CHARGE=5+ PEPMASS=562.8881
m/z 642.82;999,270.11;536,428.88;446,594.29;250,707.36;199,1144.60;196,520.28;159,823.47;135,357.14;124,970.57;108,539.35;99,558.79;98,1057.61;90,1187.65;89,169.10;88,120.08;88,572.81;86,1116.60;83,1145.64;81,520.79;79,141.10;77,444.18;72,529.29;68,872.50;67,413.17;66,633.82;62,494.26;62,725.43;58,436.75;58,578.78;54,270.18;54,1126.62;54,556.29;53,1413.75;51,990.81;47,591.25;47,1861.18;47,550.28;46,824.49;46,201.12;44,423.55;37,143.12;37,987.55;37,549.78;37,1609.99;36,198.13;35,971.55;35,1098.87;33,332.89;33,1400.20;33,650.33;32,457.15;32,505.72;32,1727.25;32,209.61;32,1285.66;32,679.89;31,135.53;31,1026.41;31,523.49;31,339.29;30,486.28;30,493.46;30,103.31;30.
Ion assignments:
120.08,F immonium
141.10,int PA-CO
169.10,int PA
270.11,int PGD
270.18,y4++
357.14,int SPGD
413.17,int PAED
428.88,y11+++
436.75,y7++
494.26,y8++
520.28,b9-H2O++
529.29,b9++
539.35,y4+
549.78,y9-H2O++
550.28,y9-H2O++ isotope
556.29,y15+++
558.79,y9++
572.81,b10++
594.29,y10++
633.82,y11-H2O++
642.82,y11++
707.36,b13++
823.47,b7+
1144.60,b10+
Suggested sequence: PELRDLVFSSPGDIPAEDFADHVRK
Probability: 0.90
Alternatives: none in contention
Modified residues: none
Calculated monoisotopic mass: 2809.4035 Da
Share of listed intensity explained: 69%
From protein: Receptor-type tyrosine-protein phosphatase H (PTPRH, Q9HD43)
Position in protein: 787-811

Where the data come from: The material is from Homo sapiens. Proteins were subjected to digestion with trypsin. How were the ions fragmented? By HCD.